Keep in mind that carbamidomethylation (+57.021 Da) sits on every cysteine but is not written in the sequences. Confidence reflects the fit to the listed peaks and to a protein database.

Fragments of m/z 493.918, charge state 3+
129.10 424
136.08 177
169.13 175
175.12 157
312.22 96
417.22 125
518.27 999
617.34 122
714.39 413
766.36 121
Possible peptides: {"KIYCNSPVTQNR": 0.90}
Mods: only the fixed ones | Formula: C62H102N20O20S | Intensity explained: 75% | Bond coverage: 5 of 11 | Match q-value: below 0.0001 | From protein: Glycosyltransferase (CCNA_01066, A0A0H3C6E6) | Residues: 132-143 | Observed mass: 1478.732 Da | Residues the ladder does not order: K1-S6, Q10-N11
Assigned peaks:
immonium Y	136.08
y(1)	175.12
y(3)	417.22
y(4)	518.27
y(5)	617.34
y(6)	714.39
b(6)	766.36

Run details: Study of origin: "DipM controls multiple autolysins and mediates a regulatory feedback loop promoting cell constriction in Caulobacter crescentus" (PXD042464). The sample was obtained from Caulobacter vibrioides. Formaldehyde-crosslinked cells grown in M2G with xylose were lysed (French press, Triton X-100), anti-FLAG magnetic bead pull-down, on-bead trypsin digestion, C18 cleanup, LC-MS/MS on Q Exactive Plus. The sample: strain: NA1000 derivative; material: cells; extract: anti-FLAG co-immunoprecipitation after formaldehyde crosslinking. Enzyme: trypsin. Spectra were acquired by HCD fragmentation; the instrument was Q Exactive Plus.